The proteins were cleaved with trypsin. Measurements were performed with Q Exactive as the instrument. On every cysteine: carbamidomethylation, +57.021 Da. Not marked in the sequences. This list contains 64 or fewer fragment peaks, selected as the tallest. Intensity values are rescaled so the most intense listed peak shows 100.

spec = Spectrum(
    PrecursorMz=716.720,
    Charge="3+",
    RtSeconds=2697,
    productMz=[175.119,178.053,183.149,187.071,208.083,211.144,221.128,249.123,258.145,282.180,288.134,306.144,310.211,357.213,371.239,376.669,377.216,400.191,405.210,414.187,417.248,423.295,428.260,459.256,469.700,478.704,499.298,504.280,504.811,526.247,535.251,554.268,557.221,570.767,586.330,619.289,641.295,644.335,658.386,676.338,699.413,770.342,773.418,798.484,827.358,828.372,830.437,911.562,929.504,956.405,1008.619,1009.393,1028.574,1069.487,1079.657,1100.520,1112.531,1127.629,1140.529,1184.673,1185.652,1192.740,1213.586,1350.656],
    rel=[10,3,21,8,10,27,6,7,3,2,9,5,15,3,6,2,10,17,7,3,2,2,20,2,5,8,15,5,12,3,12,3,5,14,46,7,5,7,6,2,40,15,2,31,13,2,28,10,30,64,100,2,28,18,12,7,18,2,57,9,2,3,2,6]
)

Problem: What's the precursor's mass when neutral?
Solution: 2147.138 Da, where the mass equals 3 times (m/z − 1.00728).

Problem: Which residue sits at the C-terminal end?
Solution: R, that is, arginine.

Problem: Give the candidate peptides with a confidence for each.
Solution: RGGEPGSEGELAPLVLSAGPVR
Probability: 99%

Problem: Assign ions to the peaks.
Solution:
175.119,y1
371.239,y3
428.260,y4
499.298,y5
586.330,y6
699.413,y7
798.484,y8
911.562,y9
1008.619,y10
504.811,y10^2
1079.657,y11
1192.740,y12
400.191,b4
249.123,b5^2
554.268,b6
641.295,b7
770.342,b8
827.358,b9
414.187,b9^2
956.405,b10
478.704,b10^2
1069.487,b11
535.251,b11^2
1140.529,b12
570.767,b12^2
619.289,b13^2
1350.656,b14
376.669,b8-H2O^2
469.700,b10-H2O^2
526.247,b11-H2O^2
1112.531,a12
183.149,int. PL-CO
187.071,int. GE
211.144,int. PL
282.180,int. LAP
310.211,int. PLV
423.295,int. PLVL
557.221,int. PGSEGE
Probable second peptide in the scan: FTGVVVGDAAVLER/2 at m/z 716.89, with b3 306.144, b4 405.210, y3 417.248, b5 504.280, y6 658.386, y7 773.418, y8 830.437, y9 929.504, y10 1028.574